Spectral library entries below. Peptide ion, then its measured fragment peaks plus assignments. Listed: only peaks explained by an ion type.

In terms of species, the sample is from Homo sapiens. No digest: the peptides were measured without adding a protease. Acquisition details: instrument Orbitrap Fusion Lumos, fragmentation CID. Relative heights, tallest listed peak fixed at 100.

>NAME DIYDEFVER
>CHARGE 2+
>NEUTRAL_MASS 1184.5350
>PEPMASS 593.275
n          Mass       Intensity  Ion
1          201.123    30         a2
2          229.119    14         b2
3          304.162    11         y2
4          392.182    7          b3
5          403.230    11         y3
6          479.221    19         y7²⁺
7          507.211    8          b4
8          550.299    19         y4
9          636.252    13         b5
10         679.345    15         y5
11         783.319    4          b6
12         794.367    25         y6
13         882.389    12         b7
14         957.432    100        y7
END
Estimated probability: 99%

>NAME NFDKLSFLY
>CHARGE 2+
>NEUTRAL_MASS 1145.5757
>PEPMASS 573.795
n          Mass       Intensity  Ion
1          182.081    20         y1
2          233.165    3          int. FL-CO
3          234.124    25         a2
4          245.092    2          b2-NH3
5          261.160    5          int. FL
6          262.118    19         b2
7          295.165    15         y2
8          348.192    3          int. LSF
9          377.146    3          b3
10         391.197    2          int. FDK
11         417.711    2          b7-H2O²⁺
12         426.715    2          b7²⁺
13         442.234    13         y3
14         461.279    2          int. LSFL
15         474.252    7          b8-H2O²⁺
16         483.258    33         b8²⁺
17         505.241    5          b4
18         516.774    4          y8²⁺
19         529.266    6          y4
20         601.297    1          b5-NH3
21         618.325    8          b5
22         642.350    4          y5
23         688.331    3          b6-NH3
24         705.356    22         b6
25         770.445    9          y6
26         834.415    6          b7-H2O
27         852.425    40         b7
28         867.460    1          y7-H2O
29         885.472    85         y7
30         947.501    2          b8-H2O
31         948.485    9          b8-NH3
32         965.510    100        b8
END
Estimated probability: 99%

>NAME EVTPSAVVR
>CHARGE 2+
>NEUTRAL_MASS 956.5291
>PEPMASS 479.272
n          Mass       Intensity  Ion
1          175.119    14         y1
2          201.123    12         a2
3          211.108    8          b2-H2O
4          229.118    11         b2
5          274.187    64         y2
6          312.155    36         b3-H2O
7          314.692    100        y6²⁺
8          330.166    9          b3
9          356.212    2          y7-H2O²⁺
10         373.256    37         y3
11         444.293    9          y4
12         496.241    4          b5-H2O
13         531.327    8          y5
14         567.278    19         b6-H2O
15         628.378    70         y6
16         666.346    63         b7-H2O
17         729.422    17         y7
18         765.413    18         b8-H2O
END
Estimated probability: 99%

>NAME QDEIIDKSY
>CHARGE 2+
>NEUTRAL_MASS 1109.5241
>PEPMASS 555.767
n          Mass       Intensity  Ion
1          182.081    18         y1
2          243.133    13         int. EI
3          251.102    11         y2-H2O
4          269.113    23         y2
5          355.125    14         b3-H2O
6          356.109    14         b3-NH3
7          373.135    13         b3
8          397.207    31         y3
9          456.227    25         b8-H2O²⁺
10         465.233    14         b8²⁺
11         468.206    17         b4-H2O
12         469.191    40         b4-NH3
13         486.218    15         b4
14         494.225    13         y4-H2O
15         512.236    90         y4
16         581.292    19         b5-H2O
17         582.276    26         b5-NH3
18         599.303    9          b5
19         625.319    100        y5
20         696.320    38         b6-H2O
21         738.402    23         y6
22         824.414    33         b7-H2O
23         842.427    11         b7
24         912.432    23         b8-NH3
25         929.454    16         b8
END
Estimated probability: 99%

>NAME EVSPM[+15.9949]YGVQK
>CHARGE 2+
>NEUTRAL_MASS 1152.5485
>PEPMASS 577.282
n          Mass       Intensity  Ion
1          201.123    3          a2
2          211.107    2          b2-H2O
3          258.144    2          y2-NH3
4          275.170    7          y2
5          298.140    8          b3-H2O
6          419.710    100        y7²⁺
7          431.229    2          y8-CH4SO²⁺
8          431.260    26         y4
9          463.226    55         y8²⁺
10         542.226    15         b5-H2O
11         560.245    2          b5
12         594.323    14         y5
13         705.290    11         b6-H2O
14         762.313    2          b7-H2O
15         838.413    23         y7
16         861.383    16         b8-H2O
17         925.448    16         y8
18         989.440    6          b9-H2O
END
Estimated probability: 99%